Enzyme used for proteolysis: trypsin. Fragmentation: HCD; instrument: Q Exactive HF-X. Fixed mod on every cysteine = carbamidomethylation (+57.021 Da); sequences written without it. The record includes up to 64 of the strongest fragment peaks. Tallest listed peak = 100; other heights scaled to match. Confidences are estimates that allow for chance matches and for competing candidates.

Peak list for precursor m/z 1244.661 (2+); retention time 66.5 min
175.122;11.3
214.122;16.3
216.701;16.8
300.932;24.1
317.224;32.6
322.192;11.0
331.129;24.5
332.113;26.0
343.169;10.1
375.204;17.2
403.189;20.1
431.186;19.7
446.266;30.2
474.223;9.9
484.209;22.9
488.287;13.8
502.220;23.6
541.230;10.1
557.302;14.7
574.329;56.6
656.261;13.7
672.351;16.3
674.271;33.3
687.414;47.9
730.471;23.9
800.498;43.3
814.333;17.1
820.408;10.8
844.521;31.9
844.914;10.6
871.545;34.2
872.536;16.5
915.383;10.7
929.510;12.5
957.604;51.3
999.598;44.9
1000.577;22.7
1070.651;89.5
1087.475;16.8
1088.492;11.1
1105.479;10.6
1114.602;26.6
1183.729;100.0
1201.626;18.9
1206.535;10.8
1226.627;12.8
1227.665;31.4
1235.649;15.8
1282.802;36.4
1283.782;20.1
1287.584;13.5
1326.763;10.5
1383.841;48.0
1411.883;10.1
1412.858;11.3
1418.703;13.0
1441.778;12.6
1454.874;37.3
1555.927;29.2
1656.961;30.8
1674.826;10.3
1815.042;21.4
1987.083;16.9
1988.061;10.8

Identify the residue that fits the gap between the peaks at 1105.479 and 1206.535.
The observed gap, 101.056, agrees with the residue mass of threonine (T), 101.048.

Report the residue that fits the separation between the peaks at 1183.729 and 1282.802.
Gap 99.073: valine (V), residue mass 99.068.

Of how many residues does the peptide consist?
Residues: 25.

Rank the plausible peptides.
TN(deam)DVAGDGTTTATVLAQALIQEGLK, 95%

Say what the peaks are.
y3 317.224, int(GDGT) 331.129, b3 332.113, a4 403.189, b4 431.186, y4 446.266, a5 474.223, b5-H2O 484.209, b5 502.220, b6-H2O 541.230, y5-NH3 557.302, y5 574.329, b7-H2O 656.261, b7 674.271, y6 687.414, y7 800.498, b9-H2O 814.333, y8 871.545, b10-H2O 915.383, y9 999.598, b12-H2O 1087.475, b12 1105.479, y11 1183.729, b13 1206.535, precursor-H2O(2+) 1235.649, y12 1282.802, b14-H2O 1287.584, y13 1383.841, y14 1454.874, y15 1555.927, y16 1656.961, y18 1815.042, y20 1987.083

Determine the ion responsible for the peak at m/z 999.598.
Identity of m/z 999.598: y9 - the last 9 residues (QALIQEGLK), charge 1+.